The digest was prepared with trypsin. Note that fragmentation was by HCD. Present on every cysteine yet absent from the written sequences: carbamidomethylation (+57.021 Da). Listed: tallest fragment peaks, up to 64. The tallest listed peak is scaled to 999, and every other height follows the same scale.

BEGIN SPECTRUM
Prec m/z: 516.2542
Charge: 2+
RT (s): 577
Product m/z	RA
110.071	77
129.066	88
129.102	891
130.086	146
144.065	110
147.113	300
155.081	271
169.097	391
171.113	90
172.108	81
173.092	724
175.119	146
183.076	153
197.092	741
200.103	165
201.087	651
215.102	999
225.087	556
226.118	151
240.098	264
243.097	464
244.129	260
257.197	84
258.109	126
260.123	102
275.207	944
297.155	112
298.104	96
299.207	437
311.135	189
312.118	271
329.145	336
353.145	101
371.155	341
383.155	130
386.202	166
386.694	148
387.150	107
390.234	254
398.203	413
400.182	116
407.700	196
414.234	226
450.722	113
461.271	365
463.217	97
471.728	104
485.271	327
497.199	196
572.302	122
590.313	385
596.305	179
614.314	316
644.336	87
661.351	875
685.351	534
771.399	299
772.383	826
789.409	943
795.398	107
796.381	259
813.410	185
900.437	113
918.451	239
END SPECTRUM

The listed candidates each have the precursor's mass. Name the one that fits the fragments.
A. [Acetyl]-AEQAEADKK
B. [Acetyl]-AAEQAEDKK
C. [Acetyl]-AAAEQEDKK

Answer: A, [Acetyl]-AEQAEADKK. Matched ions (b and y): 10 for A, 5 for B and 4 for C.

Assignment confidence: very high, 99%
Peak identities: 129.102 = y1-H2O, 130.086 = y1-NH3, 147.113 = y1, 172.108 = int QA-CO, 173.092 = int AE-CO, 183.076 = int AE-H2O, 200.103 = int QA, 201.087 = int AE, 215.102 = a2, 225.087 = b2-H2O, 240.098 = int EQ-H2O, 243.097 = b2, 244.129 = int DK, 257.197 = y2-H2O, 258.109 = int EQ, 275.207 = y2, 311.135 = int EQA-H2O, 329.145 = int EQA, 353.145 = b3-H2O, 371.155 = b3, 386.202 = y7-H2O++, 386.694 = y7-NH3++, 387.150 = int AEAD, 390.234 = y3, 400.182 = int QAEA, 450.722 = y8-H2O++, 461.271 = y4, 572.302 = y5-H2O, 590.313 = y5, 661.351 = y6, 771.399 = y7-H2O, 772.383 = y7-NH3, 789.409 = y7, 900.437 = y8-H2O, 918.451 = y8